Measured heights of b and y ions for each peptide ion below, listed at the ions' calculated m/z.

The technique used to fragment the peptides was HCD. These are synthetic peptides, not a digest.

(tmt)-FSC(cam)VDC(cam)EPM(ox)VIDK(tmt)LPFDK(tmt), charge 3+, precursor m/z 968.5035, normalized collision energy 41
	376.276 / 999 y1
	377.239 / 360 b1
	464.271 / 240 b2
	491.303 / 180 y2
	603.387 / 330 y6++
	624.301 / 390 b3
	638.371 / 90 y3
	660.900 / 30 y7++
	717.442 / 50 y8++
	723.370 / 170 b4
	735.424 / 929 y4
	766.976 / 20 y9++
	838.397 / 609 b5
	848.508 / 180 y5
	998.427 / 160 b6
	1127.470 / 300 b7
	1205.766 / 30 y6
	1224.523 / 40 b8
	1320.793 / 30 y7
	1371.558 / 10 b9
	1433.877 / 20 y8

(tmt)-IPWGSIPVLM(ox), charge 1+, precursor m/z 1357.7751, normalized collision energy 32
	166.053 / 20 y1
	279.137 / 140 y2
	343.254 / 569 b1
	440.307 / 50 b2
	475.258 / 450 y4
	588.343 / 40 y5
	626.386 / 130 b3
	683.408 / 130 b4
	770.440 / 829 b5
	883.524 / 999 b6
	980.577 / 40 b7
	1015.528 / 150 y9
	1079.645 / 230 b8
	1192.729 / 170 b9

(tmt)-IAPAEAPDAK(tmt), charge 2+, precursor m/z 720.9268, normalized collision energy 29
	343.254 / 559 b1
	376.276 / 90 y1
	414.291 / 999 b2
	447.313 / 769 y2
	511.344 / 10 b3
	514.285 / 60 y8++
	549.803 / 110 y9++
	562.340 / 20 y3
	582.381 / 50 b4
	659.393 / 370 y4
	711.424 / 260 b5
	730.430 / 250 y5
	782.461 / 220 b6
	859.472 / 60 y6
	930.509 / 40 y7
	994.541 / 400 b8
	1027.562 / 709 y8
	1065.578 / 40 b9
	1098.599 / 370 y9

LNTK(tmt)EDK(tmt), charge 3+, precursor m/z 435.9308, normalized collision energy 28
	228.134 / 190 b2
	246.155 / 20 y2++
	329.182 / 40 b3
	343.724 / 40 b4++
	376.276 / 220 y1
	489.305 / 360 y4++
	491.303 / 260 y2
	539.829 / 999 y5++
	596.851 / 410 y6++
	620.345 / 350 y3

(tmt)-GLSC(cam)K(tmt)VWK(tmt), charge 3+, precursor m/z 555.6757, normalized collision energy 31
	287.192 / 260 b1
	376.276 / 619 y1
	400.276 / 310 b2
	487.308 / 170 b3
	502.802 / 719 b5++
	509.844 / 240 y4++
	552.336 / 999 b6++
	562.355 / 839 y2
	589.860 / 290 y5++
	633.376 / 649 y6++
	645.376 / 529 b7++
	647.338 / 110 b4
	661.423 / 420 y3
	689.918 / 310 y7++
	1103.665 / 50 b6

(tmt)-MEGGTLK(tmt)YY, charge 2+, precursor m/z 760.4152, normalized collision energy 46
	182.081 / 50 y1
	345.145 / 110 y2
	361.211 / 739 b1
	490.253 / 659 b2
	547.275 / 430 b3
	604.296 / 699 b4
	702.402 / 230 y3
	705.344 / 999 b5
	815.486 / 160 y4
	818.428 / 340 b6
	973.556 / 50 y6